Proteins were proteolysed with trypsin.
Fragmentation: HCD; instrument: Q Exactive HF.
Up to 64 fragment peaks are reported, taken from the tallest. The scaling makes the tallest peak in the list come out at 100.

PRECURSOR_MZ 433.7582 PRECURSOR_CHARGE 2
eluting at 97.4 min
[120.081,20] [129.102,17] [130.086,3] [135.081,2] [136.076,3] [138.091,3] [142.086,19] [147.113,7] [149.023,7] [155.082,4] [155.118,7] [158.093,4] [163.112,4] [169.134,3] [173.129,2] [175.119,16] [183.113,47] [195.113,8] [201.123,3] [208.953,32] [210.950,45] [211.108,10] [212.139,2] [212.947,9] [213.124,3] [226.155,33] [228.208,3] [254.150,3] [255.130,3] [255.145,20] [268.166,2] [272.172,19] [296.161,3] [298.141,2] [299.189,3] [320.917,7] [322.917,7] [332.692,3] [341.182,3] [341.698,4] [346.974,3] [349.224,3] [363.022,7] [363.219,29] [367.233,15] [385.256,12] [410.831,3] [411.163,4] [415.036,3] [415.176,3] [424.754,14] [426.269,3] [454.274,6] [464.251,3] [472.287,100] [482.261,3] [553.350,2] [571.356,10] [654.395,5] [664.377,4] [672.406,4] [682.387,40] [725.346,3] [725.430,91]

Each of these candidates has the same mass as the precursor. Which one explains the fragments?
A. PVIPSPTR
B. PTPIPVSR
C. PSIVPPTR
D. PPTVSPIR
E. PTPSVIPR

Best fit: D

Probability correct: 95%
Identified fragments:
- y4, 472.287
- y1, 175.119
- p-H2O²⁺, 424.754
- y3, 385.256
- y5, 571.356
- b2, 195.113
- y4-H2O, 454.274
- y6-H2O, 654.395
- y1-NH3, 158.093
- y6, 672.406
- b5, 482.261
- b3, 296.161
- b5-H2O, 464.251
- a3, 268.166
- y5-H2O, 553.350